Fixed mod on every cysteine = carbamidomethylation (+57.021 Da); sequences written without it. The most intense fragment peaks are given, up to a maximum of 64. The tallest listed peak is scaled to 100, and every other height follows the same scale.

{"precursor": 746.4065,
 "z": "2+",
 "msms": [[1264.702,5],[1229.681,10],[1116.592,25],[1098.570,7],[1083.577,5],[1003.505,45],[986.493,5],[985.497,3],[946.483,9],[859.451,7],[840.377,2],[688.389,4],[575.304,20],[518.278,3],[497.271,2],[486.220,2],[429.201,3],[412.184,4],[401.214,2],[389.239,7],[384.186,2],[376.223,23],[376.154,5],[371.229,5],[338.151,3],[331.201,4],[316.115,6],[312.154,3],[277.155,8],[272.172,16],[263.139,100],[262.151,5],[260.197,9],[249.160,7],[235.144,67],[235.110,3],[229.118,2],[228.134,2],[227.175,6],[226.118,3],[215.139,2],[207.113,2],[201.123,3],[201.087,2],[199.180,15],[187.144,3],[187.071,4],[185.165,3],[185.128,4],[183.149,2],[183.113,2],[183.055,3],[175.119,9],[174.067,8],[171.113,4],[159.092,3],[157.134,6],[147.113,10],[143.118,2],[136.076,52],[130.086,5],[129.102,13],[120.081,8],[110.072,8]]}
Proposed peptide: VYLLGSNGIGEELK
Confidence: weak
Also possible: VYLIGSNGIGEELK, weak
Observed mass: 1490.798 Da
Peak annotations under the best match: y1-H2O = 129.102, y1-NH3 = 130.086, imm(Y) = 136.076, int. LG-CO = 143.118, y1 = 147.113, int. LG = 171.113, int. GE = 187.071, int. LL-CO = 199.180, int. LL = 227.175, int. GIG = 228.134, a2 = 235.144, int. YL-CO = 249.160, y2 = 260.197, b2 = 263.139, int. YL = 277.155, int. GEE = 316.115, y3-H2O = 371.229, b3 = 376.223, y3 = 389.239, int. IGEE = 429.201, y4 = 518.278, y5 = 575.304, y6 = 688.389, y8 = 859.451, y9 = 946.483, y10-H2O = 985.497, y10 = 1003.505, y11-H2O = 1098.570, y11 = 1116.592, y12 = 1229.681

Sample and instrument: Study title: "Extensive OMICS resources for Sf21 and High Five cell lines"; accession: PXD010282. Species listed for the study: Spodoptera frugiperda and Trichoplusia ni. Digestion enzyme: trypsin. The peak lists were processed by MaxQuant, which moves fragments of known charge to their 1+ m/z.